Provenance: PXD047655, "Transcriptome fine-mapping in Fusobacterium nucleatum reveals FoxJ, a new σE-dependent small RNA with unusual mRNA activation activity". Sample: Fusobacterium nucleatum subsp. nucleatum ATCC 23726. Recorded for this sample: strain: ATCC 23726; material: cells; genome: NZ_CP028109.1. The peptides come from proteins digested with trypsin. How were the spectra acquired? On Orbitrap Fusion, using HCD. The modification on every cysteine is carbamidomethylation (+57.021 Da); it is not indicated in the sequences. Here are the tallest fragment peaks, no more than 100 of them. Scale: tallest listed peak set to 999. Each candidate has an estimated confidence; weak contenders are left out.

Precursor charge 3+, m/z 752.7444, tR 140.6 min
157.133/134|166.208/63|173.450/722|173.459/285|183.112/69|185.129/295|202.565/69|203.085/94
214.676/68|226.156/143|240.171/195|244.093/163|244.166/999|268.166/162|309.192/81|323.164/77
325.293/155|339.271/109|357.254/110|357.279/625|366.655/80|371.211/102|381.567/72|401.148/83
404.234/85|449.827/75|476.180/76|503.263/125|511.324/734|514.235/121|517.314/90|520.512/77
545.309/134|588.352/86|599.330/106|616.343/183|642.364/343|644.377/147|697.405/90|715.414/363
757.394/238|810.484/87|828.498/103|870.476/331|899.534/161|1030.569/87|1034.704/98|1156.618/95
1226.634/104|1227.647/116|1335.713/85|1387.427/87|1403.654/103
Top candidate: LAVGAGFVIAMAGDIIDMPGLPK [very high]
PTMs: none
Backbone bonds with an ion: 11 of 22
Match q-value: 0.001
Protein: Formate--tetrahydrofolate ligase (fhs, Q8RHF4)
Taxon: Fusobacterium nucleatum
Ion assignments:
244.166	y2
511.324	y5
715.414	b8
642.364	y6
870.476	y8
185.129	b2
757.394	y7
616.343	b7
244.093	int AGD
268.166	int PGL
899.534	b10
226.156	y2-H2O
157.133	a2
828.498	b9
203.085	int AM
697.405	b8-H2O
810.484	b9-H2O
1030.569	b11
588.352	a7
401.148	int DMPG